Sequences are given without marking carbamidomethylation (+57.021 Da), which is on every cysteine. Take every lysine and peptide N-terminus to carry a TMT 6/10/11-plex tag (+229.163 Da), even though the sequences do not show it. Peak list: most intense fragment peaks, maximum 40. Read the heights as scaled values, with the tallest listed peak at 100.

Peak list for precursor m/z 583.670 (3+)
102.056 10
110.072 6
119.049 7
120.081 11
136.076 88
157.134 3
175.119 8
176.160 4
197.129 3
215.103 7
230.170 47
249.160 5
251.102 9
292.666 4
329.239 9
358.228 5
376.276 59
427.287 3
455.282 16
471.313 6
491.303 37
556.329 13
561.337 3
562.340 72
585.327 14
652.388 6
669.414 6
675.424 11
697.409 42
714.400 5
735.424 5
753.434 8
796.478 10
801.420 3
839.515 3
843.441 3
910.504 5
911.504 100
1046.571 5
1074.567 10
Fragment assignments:
- y1, 376.28
- y2, 491.30
- y3, 562.34
- y4, 675.42
- b2, 455.28
- b4, 697.41
- b5, 796.48
- b6, 911.50
- b7, 1074.57
- a2, 427.29
- a3, 556.33
- a4, 669.41
- a7, 1046.57
- internal VD, 215.10
- imm. E, 102.06
- imm. Y, 136.08
- tag ion, 230.17
Assignment: PQEIVDYIADK 0.99
Chemical formula: C74[13C]8H131N15[15N]2O24; Explained intensity: 80%; Backbone bonds with an ion: 8 of 10; Observed mass: 1747.988 Da; Cleavage: one end was not made by the enzyme

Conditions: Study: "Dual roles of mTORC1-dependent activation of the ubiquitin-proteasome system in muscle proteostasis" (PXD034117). Sample species: Mus musculus. Sample details: material: skeletal muscle. Digestion enzyme: trypsin. Spectra from Q Exactive HF.